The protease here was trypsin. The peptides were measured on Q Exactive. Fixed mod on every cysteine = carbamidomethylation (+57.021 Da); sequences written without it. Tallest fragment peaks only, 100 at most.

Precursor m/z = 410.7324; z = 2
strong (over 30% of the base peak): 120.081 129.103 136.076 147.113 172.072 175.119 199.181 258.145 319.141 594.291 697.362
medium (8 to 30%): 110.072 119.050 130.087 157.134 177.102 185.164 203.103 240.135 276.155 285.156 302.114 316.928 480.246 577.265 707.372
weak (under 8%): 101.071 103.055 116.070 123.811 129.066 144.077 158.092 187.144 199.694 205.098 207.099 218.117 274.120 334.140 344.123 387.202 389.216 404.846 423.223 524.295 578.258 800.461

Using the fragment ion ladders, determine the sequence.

The precursor at m/z 410.7324 with charge 2+ has a neutral mass of 819.450 Da.

In the y series, reading runs from the C-terminus and begins at water plus a proton (19.018):
y1 147.113: +128.095 = K
y2 276.155: +129.042 = E
y3 423.223: +147.068 = F
y4 480.246: +57.023 = G
y5 594.291: +114.045 = N
y6 707.372: +113.081 = L/I
Last y ion to MH+: 113.09 = L/I

Matched peptide: IINGFEK. Calculated mass: 819.449 Da. The mass differences alone cannot distinguish L from I.

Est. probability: 99%
Peak annotations: imm(F) (120.08), y1-H2O (129.10), y1-NH3 (130.09), NG-CO internal (144.08), y1 (147.11), NG internal (172.07), GF-CO internal (177.10), a2 (199.18), GF internal (205.10), y2-H2O (258.15), y2 (276.16), ING internal (285.16), NGF internal (319.14), GFE internal (334.14), y3 (423.22), y4 (480.25), y5-NH3 (577.27), y5 (594.29), y6 (707.37)